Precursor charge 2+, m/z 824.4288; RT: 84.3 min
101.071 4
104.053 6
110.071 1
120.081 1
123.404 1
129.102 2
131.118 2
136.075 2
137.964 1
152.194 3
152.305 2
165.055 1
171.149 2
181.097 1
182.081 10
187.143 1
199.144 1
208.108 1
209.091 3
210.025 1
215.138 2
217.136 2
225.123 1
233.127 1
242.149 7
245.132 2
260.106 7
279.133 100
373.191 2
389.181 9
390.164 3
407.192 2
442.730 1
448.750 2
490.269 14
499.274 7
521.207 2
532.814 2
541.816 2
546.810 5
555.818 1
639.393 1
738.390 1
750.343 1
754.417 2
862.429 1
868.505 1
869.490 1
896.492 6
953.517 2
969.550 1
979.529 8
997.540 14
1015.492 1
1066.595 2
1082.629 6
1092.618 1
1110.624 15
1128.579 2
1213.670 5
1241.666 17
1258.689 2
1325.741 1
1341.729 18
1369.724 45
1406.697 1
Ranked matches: {"LQIQRDAATIMQPY": "99%"}
Mods: none
Bonds covered: 9 of 13
Measured neutral mass: 1646.843 Da
Termini: one end was not made by the enzyme
Order not shown by the fragments: L1-Q2, I3-R5
What each peak is: 182.081: y1 +Y, 279.133: y2 +P, 407.192: y3 +Q, 1406.697: y12, 242.149: b2 +LQ, 639.393: b5 +IQR, 754.417: b6 +D, 896.492: b8 +AA, 448.750: b8^2+, 997.540: b9 +T, 499.274: b9^2+, 1110.624: b10 +I, 555.818: b10^2+, 1241.666: b11 +M, 1369.724: b12 +Q, 389.181: y3-H2O, 390.164: y3-NH3, 521.207: y4-NH3, 225.123: b2-NH3, 979.529: b9-H2O, 490.269: b9-H2O^2+, 1092.618: b10-H2O, 546.810: b10-H2O^2+, 969.550: a9, 1082.629: a10, 1213.670: a11, 1341.729: a12, 187.143: int TI-CO, 215.138: int TI, 217.136: int IM-CO, 245.132: int IM, 260.106: int MQ, 373.191: int IMQ, 101.071: immonium Q, 104.053: immonium M, 136.075: immonium Y

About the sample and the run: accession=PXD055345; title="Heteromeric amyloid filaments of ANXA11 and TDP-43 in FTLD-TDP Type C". The sample analysed here came from Homo sapiens. Sample conditions: material: prefrontal cortex, sarkosyl-insoluble filament extract; clinical group: FTLD-TDP type C; extract: sarkosyl-insoluble, chymotrypsin digest; fraction: 4. Proteolysis: chymotrypsin. Instrument and fragmentation method: Q Exactive Plus, HCD.